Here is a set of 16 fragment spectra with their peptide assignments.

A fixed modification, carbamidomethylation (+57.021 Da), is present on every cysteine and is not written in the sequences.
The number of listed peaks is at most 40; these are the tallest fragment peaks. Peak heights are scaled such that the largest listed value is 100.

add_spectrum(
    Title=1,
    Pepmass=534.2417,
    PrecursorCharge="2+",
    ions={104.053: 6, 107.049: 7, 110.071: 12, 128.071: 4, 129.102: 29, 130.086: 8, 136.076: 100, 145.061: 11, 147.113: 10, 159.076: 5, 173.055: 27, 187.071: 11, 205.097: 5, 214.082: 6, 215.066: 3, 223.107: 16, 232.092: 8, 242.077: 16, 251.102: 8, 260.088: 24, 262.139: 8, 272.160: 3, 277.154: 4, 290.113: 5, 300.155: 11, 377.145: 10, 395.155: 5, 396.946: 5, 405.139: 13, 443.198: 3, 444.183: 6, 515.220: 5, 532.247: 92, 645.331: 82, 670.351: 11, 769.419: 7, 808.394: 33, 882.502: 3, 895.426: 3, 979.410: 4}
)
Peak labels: [(532.25, "y5"), (645.33, "y6"), (808.39, "y7"), (895.43, "y8"), (173.06, "b2"), (260.09, "b3"), (187.07, "y2-NH3"), (515.22, "y5-NH3"), (242.08, "b3-H2O"), (405.14, "b4-H2O"), (145.06, "a2"), (232.09, "a3"), (223.11, "internal SY-CO"), (251.10, "internal SY"), (277.15, "internal YL"), (443.20, "internal GRDN"), (136.08, "imm Y")]
Interpretation: DGSYLGRDNA (prob. 0.90)
Theoretical neutral mass: 1066.4680 Da
Residues whose order the peaks leave open: D1-G2, G6-A10

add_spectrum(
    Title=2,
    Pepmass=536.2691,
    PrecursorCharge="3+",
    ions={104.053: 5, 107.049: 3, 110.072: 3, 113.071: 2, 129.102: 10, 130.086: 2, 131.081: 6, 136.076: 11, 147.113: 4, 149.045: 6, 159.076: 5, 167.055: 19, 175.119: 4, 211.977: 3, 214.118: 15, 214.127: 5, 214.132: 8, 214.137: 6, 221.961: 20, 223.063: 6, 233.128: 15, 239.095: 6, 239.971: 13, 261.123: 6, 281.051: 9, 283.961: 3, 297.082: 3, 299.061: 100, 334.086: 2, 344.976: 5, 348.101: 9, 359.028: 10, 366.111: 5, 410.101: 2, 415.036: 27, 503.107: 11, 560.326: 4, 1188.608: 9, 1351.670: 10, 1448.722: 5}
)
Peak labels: [(175.12, "y1"), (560.33, "y5"), (1188.61, "y12"), (1351.67, "y13"), (1448.72, "y14"), (159.08, "b2"), (131.08, "a2"), (136.08, "imm Y")]
Interpretation: GTPYAAQTAADSAARR (prob. 0.90)
Theoretical neutral mass: 1605.7859 Da
Residues whose order the peaks leave open: G1-T2, A5-D11, S12-R15

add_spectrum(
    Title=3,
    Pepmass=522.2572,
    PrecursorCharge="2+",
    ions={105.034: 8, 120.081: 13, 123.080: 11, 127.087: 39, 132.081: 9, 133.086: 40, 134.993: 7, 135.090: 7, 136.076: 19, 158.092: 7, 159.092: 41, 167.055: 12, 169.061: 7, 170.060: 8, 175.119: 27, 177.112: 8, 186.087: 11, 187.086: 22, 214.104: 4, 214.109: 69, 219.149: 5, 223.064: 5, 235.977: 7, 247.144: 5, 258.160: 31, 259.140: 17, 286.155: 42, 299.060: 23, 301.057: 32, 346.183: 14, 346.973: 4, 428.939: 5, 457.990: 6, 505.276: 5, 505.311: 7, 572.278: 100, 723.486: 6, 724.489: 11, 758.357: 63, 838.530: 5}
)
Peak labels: [(175.12, "y1"), (346.18, "y3"), (572.28, "y5"), (758.36, "y6"), (286.16, "b2"), (158.09, "y1-NH3"), (258.16, "a2"), (159.09, "imm W")]
Interpretation: VWWPEGNR (prob. 0.99)
Theoretical neutral mass: 1042.4985 Da
Residues whose order the peaks leave open: V1-W2, P4-E5, G6-N7

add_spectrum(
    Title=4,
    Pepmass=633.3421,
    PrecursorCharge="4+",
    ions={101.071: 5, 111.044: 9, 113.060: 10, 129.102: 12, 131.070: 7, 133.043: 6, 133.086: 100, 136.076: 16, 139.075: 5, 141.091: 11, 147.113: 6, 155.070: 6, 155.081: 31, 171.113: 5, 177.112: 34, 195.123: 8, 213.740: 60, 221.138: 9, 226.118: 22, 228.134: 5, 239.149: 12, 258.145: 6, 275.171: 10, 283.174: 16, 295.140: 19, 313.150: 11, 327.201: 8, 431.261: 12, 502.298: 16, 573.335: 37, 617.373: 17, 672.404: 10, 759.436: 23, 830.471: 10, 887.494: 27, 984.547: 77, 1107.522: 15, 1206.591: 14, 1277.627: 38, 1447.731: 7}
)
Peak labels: [(147.11, "y1"), (275.17, "y2"), (431.26, "y4"), (502.30, "y5"), (573.34, "y6"), (672.40, "y7"), (759.44, "y8"), (830.47, "y9"), (887.49, "y10"), (984.55, "y11"), (1107.52, "b9"), (1206.59, "b10"), (1277.63, "b11"), (1447.73, "b13"), (129.10, "y1-H2O"), (258.15, "y2-NH3"), (133.04, "a1"), (155.08, "internal PG"), (171.11, "internal GL"), (226.12, "internal PGA"), (228.13, "internal LN"), (313.15, "internal PGAS"), (101.07, "imm Q"), (136.08, "imm Y")]
Interpretation: CLNGLRETYVALGVPGASVAAGVQK (prob. 0.99)
Theoretical neutral mass: 2529.3373 Da
Residues whose order the peaks leave open: C1-Y9, L12-G13, G22-V23

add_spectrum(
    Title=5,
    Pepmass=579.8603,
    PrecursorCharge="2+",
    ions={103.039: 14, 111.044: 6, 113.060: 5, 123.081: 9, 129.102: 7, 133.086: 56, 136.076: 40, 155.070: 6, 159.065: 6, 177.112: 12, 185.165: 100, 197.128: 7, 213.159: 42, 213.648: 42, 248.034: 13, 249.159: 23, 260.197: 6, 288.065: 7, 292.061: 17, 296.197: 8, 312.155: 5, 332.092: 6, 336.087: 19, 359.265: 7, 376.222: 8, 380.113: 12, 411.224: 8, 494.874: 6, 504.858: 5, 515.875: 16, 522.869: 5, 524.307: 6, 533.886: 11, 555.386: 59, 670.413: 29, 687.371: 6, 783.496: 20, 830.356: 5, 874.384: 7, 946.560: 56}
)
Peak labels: [(260.20, "y2"), (359.27, "y3"), (555.39, "y5"), (670.41, "y6"), (783.50, "y7"), (946.56, "y8"), (213.16, "b2"), (376.22, "b3"), (129.10, "y1-H2O"), (185.17, "a2"), (197.13, "internal PV"), (296.20, "internal PVV"), (312.16, "internal DPV"), (411.22, "internal DPVV"), (136.08, "imm Y")]
Interpretation: LVYIDPVVLK (prob. 0.99)
Theoretical neutral mass: 1157.7060 Da
Residues whose order the peaks leave open: L1-V2, P6-V7, L9-K10

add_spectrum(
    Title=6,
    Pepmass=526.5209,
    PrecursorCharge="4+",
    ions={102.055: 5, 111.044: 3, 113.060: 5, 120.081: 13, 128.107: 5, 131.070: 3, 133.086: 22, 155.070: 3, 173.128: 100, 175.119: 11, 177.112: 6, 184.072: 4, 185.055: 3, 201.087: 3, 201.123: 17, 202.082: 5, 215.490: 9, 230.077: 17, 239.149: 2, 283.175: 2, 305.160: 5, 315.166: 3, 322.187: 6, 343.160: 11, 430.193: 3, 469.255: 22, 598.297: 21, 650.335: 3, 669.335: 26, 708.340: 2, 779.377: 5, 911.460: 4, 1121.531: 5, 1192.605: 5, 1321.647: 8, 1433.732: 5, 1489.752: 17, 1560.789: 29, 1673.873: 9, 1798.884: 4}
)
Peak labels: [(175.12, "y1"), (322.19, "y2"), (469.26, "y3"), (598.30, "y4"), (669.34, "y5"), (911.46, "y7"), (1489.75, "y12"), (1560.79, "y13"), (1673.87, "y14"), (201.12, "b2"), (315.17, "b3"), (430.19, "b4"), (1192.61, "b11"), (1321.65, "b12"), (305.16, "y2-NH3"), (173.13, "a2"), (201.09, "internal AE"), (202.08, "internal ND-CO"), (230.08, "internal ND"), (343.16, "internal IND"), (102.06, "imm E"), (120.08, "imm F")]
Interpretation: SINDLAGHRLDEIAEFFR (prob. 0.99)
Theoretical neutral mass: 2102.0545 Da
Residues whose order the peaks leave open: S1-I2, G7-D11

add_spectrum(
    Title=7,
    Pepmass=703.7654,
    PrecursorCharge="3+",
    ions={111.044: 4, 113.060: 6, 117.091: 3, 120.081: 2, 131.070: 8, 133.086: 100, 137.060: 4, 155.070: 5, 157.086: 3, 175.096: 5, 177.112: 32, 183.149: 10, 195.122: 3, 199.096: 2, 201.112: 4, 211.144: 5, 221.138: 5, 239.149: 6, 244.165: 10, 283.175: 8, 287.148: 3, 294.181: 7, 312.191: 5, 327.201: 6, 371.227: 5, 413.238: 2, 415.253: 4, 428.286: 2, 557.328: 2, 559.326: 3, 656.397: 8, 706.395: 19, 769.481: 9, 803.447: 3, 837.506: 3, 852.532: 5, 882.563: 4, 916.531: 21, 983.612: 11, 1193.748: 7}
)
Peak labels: [(244.17, "y2"), (428.29, "y4"), (557.33, "y5"), (656.40, "y6"), (769.48, "y7"), (882.56, "y8"), (983.61, "y9"), (1193.75, "y11"), (559.33, "b5"), (706.40, "b6"), (803.45, "b7"), (916.53, "b8"), (852.53, "b8-CH4SO"), (294.18, "internal PIT-H2O"), (312.19, "internal PIT"), (413.24, "internal IVEA"), (120.08, "imm F")]
Interpretation: KLM[Oxidation]GLFPLPITLIVEALPK (prob. 0.99)
Theoretical neutral mass: 2108.2683 Da
Residues whose order the peaks leave open: K1-L5, P9-I10, A16-L17, P18-K19

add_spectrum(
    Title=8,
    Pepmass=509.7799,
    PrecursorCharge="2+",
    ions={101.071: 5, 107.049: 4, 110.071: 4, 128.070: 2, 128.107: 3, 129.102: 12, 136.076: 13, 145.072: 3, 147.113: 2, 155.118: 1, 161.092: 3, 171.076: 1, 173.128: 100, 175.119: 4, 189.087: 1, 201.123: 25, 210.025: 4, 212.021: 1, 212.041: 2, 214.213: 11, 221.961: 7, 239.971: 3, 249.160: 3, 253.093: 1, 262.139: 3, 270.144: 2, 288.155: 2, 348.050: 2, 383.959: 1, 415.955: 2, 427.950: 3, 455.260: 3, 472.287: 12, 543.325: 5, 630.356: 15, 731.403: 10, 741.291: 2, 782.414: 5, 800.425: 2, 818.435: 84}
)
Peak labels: [(175.12, "y1"), (472.29, "y4"), (543.33, "y5"), (630.36, "y6"), (731.40, "y7"), (818.44, "y8"), (201.12, "b2"), (288.16, "b3"), (455.26, "y4-NH3"), (800.43, "y8-H2O"), (270.14, "b3-H2O"), (173.13, "a2"), (161.09, "internal ST-CO"), (171.08, "internal ST-H2O"), (189.09, "internal ST")]
Interpretation: TVSTSAPTVR (prob. 0.99)
Theoretical neutral mass: 1017.5455 Da
Residues whose order the peaks leave open: T1-V2, P7-V9

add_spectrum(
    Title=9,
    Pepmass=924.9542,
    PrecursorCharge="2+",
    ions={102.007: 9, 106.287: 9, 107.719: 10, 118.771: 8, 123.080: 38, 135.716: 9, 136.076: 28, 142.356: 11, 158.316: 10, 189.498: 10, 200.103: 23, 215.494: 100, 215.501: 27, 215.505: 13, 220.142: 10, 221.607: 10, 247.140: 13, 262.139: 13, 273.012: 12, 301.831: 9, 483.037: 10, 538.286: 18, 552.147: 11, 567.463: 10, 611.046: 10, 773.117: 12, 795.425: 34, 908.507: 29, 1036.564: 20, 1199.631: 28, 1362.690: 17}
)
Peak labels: [(262.14, "y2"), (538.29, "y4"), (795.43, "y7"), (908.51, "y8"), (1036.56, "y9"), (1199.63, "y10"), (1362.69, "y11"), (136.08, "imm Y")]
Interpretation: GTAQEYYQLGSIYLDK (prob. 0.90)
Theoretical neutral mass: 1847.8941 Da
Residues whose order the peaks leave open: G1-E5, G10-I12, Y13-L14, D15-K16

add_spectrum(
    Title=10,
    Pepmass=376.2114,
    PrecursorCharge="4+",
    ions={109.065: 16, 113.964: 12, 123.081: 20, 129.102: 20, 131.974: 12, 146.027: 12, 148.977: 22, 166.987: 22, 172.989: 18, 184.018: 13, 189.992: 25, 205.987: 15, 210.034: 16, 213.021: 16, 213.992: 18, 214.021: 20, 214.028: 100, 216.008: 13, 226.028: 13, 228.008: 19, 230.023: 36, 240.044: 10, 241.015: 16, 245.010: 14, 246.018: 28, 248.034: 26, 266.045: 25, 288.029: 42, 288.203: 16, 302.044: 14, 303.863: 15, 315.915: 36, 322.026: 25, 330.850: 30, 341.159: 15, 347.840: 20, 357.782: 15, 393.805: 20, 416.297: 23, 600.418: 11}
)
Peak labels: [(288.20, "y2"), (416.30, "y3"), (600.42, "y5")]
Interpretation: VKDLSDEDALKLR (prob. 0.90)
Theoretical neutral mass: 1500.8148 Da
Residues whose order the peaks leave open: V1-D8, A9-L10, L12-R13

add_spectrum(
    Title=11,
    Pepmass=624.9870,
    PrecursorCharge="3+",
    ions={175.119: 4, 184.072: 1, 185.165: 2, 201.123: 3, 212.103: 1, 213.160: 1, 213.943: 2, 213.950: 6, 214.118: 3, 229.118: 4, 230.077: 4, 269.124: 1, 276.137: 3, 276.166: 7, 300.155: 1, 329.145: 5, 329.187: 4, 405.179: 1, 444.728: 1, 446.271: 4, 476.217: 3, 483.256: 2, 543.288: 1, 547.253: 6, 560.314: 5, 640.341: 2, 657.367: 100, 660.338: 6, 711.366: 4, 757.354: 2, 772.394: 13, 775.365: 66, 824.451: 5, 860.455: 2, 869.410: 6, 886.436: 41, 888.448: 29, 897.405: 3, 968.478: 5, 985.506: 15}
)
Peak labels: [(175.12, "y1"), (276.17, "y2"), (446.27, "y4"), (560.31, "y5"), (657.37, "y6"), (329.19, "y6²⁺"), (772.39, "y7"), (886.44, "y8"), (985.51, "y9"), (276.14, "b2"), (405.18, "b3"), (476.22, "b4"), (547.25, "b5"), (660.34, "b6"), (775.37, "b7"), (888.45, "b8"), (444.73, "b8²⁺"), (543.29, "y5-NH3"), (640.34, "y6-NH3"), (869.41, "y8-NH3"), (968.48, "y9-NH3"), (483.26, "b5-CH4SO"), (711.37, "b7-CH4SO"), (757.35, "b7-H2O"), (824.45, "b8-CH4SO"), (860.46, "a8"), (185.17, "internal IV-CO"), (201.12, "internal LD-CO"), (212.10, "internal PN"), (213.16, "internal IV"), (214.12, "internal VN"), (229.12, "internal LD"), (230.08, "internal ND"), (269.12, "internal PNG"), (300.16, "internal ALD"), (329.15, "internal VND")]
Interpretation: M[Oxidation]KEAALDIVNDPNGITR (prob. 0.99)
Theoretical neutral mass: 1871.9411 Da
Residues whose order the peaks leave open: M1-K2, G14-I15

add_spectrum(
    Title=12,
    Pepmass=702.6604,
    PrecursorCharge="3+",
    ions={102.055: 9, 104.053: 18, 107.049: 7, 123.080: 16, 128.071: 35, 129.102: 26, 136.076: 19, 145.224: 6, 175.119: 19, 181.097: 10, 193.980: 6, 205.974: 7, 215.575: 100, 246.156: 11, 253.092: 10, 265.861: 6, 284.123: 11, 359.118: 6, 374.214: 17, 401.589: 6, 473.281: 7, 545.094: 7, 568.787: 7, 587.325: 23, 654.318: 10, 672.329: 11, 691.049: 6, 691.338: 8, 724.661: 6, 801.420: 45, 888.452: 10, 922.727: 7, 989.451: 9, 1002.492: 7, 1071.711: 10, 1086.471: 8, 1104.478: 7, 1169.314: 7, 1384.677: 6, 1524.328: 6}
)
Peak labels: [(175.12, "y1"), (246.16, "y2"), (374.21, "y3"), (473.28, "y4"), (587.33, "y5"), (801.42, "y7"), (888.45, "y8"), (1002.49, "y9"), (672.33, "b6"), (989.45, "b9"), (1104.48, "b10"), (654.32, "b6-H2O"), (1086.47, "b10-H2O"), (102.06, "a1"), (359.12, "internal EDN")]
Interpretation: EAVRTDSTEDNSVDNVQAR (prob. 0.99)
Theoretical neutral mass: 2104.9621 Da
Residues whose order the peaks leave open: E1-D6, S7-E9, V13-D14

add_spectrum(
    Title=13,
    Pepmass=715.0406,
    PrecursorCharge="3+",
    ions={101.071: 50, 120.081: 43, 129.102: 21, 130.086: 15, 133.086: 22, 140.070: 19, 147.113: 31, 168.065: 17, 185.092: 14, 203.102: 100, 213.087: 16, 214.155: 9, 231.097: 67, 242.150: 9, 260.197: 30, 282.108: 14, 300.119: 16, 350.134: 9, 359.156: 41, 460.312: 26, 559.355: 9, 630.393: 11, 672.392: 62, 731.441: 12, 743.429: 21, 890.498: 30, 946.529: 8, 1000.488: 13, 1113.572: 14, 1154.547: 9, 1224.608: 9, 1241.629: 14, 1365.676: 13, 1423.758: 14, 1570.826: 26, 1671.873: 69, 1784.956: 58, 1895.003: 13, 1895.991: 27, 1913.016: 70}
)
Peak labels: [(147.11, "y1"), (260.20, "y2"), (460.31, "y4"), (672.39, "y6"), (743.43, "y7"), (890.50, "y8"), (1423.76, "y12"), (1570.83, "y13"), (1671.87, "y14"), (1784.96, "y15"), (1913.02, "y16"), (231.10, "b2"), (359.16, "b3"), (1154.55, "b9"), (129.10, "y1-H2O"), (130.09, "y1-NH3"), (1895.00, "y16-H2O"), (1895.99, "y16-NH3"), (213.09, "b2-H2O"), (203.10, "a2"), (214.16, "internal QL-CO"), (242.15, "internal QL"), (282.11, "internal PDS-H2O"), (300.12, "internal PDS"), (101.07, "imm Q"), (120.08, "imm F")]
Interpretation: TEQLTFYRDVFAPDSLLK (prob. 0.99)
Theoretical neutral mass: 2142.0997 Da
Residues whose order the peaks leave open: T1-E2, Y7-D9, P13-D14, S15-L16

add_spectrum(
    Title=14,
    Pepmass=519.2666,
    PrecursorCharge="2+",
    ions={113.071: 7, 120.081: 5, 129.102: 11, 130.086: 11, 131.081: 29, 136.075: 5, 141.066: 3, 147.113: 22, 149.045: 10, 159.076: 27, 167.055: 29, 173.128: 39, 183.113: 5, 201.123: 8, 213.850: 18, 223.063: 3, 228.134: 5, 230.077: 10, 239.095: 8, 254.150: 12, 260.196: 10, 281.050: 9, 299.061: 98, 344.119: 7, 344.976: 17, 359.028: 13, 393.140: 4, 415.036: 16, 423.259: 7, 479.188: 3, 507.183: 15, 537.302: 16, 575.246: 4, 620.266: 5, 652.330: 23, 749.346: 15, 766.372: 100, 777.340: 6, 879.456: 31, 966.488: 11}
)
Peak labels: [(147.11, "y1"), (260.20, "y2"), (423.26, "y3"), (537.30, "y4"), (652.33, "y5"), (766.37, "y6"), (879.46, "y7"), (966.49, "y8"), (159.08, "b2"), (129.10, "y1-H2O"), (130.09, "y1-NH3"), (749.35, "y6-NH3"), (141.07, "b2-H2O"), (254.15, "b3-H2O"), (131.08, "a2"), (173.13, "internal SI-CO"), (183.11, "internal SI-H2O"), (201.12, "internal SI"), (228.13, "internal IN"), (230.08, "internal ND"), (344.12, "internal NDN"), (393.14, "internal DNY"), (507.18, "internal NDNY"), (136.08, "imm Y")]
Interpretation: ASINDNYLK (prob. 0.99)
Theoretical neutral mass: 1036.5189 Da
Residues whose order the peaks leave open: none

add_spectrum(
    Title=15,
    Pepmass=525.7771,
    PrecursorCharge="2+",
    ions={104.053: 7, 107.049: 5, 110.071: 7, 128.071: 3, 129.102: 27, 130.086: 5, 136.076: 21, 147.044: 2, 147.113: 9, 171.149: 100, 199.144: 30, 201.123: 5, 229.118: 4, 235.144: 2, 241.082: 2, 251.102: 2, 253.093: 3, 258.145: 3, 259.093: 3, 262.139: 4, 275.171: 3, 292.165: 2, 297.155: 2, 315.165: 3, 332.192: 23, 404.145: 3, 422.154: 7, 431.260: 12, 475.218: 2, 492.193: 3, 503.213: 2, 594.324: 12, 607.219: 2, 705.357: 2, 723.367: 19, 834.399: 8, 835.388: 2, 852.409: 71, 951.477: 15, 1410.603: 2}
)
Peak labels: [(147.11, "y1"), (275.17, "y2"), (332.19, "y3"), (431.26, "y4"), (594.32, "y5"), (723.37, "y6"), (852.41, "y7"), (951.48, "y8"), (199.14, "b2"), (129.10, "y1-H2O"), (130.09, "y1-NH3"), (258.15, "y2-NH3"), (315.17, "y3-NH3"), (705.36, "y6-H2O"), (834.40, "y7-H2O"), (835.39, "y7-NH3"), (171.15, "a2"), (201.12, "internal VE-CO"), (229.12, "internal VE"), (241.08, "internal EE-H2O"), (259.09, "internal EE"), (404.15, "internal EEY-H2O"), (422.15, "internal EEY"), (136.08, "imm Y")]
Interpretation: VVEEYVGQK (prob. 0.99)
Theoretical neutral mass: 1049.5393 Da
Residues whose order the peaks leave open: none

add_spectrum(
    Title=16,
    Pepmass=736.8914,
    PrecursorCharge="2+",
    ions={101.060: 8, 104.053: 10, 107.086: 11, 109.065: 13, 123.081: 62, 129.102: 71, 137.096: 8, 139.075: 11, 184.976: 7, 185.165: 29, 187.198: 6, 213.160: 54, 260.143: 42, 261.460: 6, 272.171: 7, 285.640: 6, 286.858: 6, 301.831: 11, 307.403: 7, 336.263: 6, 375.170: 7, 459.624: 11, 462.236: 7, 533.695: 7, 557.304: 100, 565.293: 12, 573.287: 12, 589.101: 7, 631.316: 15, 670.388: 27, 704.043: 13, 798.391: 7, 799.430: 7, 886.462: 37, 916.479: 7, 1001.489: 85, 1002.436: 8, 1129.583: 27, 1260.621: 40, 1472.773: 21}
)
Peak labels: [(272.17, "y2"), (557.30, "y5"), (670.39, "y6"), (799.43, "y7"), (886.46, "y8"), (1001.49, "y9"), (1129.58, "y10"), (565.29, "y10²⁺"), (1260.62, "y11"), (213.16, "b2"), (916.48, "b8"), (185.17, "a2"), (1472.77, "prec"), (260.14, "internal MK"), (375.17, "internal MKD"), (104.05, "imm M")]
Interpretation: LVMKDSEIPTSPR (prob. 0.99)
Theoretical neutral mass: 1471.7705 Da
Residues whose order the peaks leave open: L1-V2, P9-S11, P12-R13

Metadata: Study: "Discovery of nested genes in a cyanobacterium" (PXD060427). The sample was prepared from Synechocystis sp. PCC 6803. High-density culture, rhamnose induction 24 h, bead lysis, DDM solubilisation, anti-FLAG M2 co-IP, FLAG peptide elution; Lys-C/trypsin digestion, StageTip cleanup; EASY-nLC 1200 C18 36 min gradient, Q Exactive HF DDA top7 HCD. The proteins had been digested by trypsin. MS used: Q Exactive HF. Peaks come from MaxQuant's processed lists, in which most multiply charged fragments are given as 1+.